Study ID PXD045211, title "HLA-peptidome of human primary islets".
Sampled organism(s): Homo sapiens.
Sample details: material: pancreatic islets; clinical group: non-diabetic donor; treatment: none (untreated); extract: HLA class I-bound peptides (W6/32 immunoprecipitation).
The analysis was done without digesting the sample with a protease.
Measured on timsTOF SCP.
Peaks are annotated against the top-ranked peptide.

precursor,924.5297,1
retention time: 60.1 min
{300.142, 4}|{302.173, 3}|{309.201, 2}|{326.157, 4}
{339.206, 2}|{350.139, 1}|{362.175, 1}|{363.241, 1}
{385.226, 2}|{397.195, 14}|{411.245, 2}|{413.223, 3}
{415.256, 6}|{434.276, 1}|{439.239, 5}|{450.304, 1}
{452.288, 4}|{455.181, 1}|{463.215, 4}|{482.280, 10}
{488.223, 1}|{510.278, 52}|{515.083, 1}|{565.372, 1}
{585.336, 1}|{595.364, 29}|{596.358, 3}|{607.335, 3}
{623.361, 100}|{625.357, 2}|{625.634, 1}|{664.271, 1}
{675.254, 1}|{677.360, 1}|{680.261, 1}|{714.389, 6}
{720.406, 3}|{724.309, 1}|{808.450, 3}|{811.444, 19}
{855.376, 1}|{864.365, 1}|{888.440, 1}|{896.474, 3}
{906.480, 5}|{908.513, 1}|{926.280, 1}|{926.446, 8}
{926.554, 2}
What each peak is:
* 302.173 = y3+ +PSV
* 415.256 = y4+ +L
* 714.389 = y7+ +PMA
* 811.444 = y8+ +P
* 439.239 = b4+
* 510.278 = b5+ +A
* 623.361 = b6+ +L
* 720.406 = b7+ +P
* 411.245 = a4+
* 482.280 = a5+
* 595.364 = a6+
* 300.142 = PMA internal
* 326.157 = PPM internal
* 397.195 = PPMA internal
* 413.223 = PMAL internal
* 607.335 = PPMALP internal
* 596.358 = a6+ M+1
Putative peptide: LPPMALPSV, probability 99%
Modifications: none
Theoretical neutral mass: 923.5150 Da
Error: +8.0 ppm
Explained intensity: 82%
Backbone bonds with an ion: 6 of 8
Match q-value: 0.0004
Order not shown by the fragments: P3-M4, S8-V9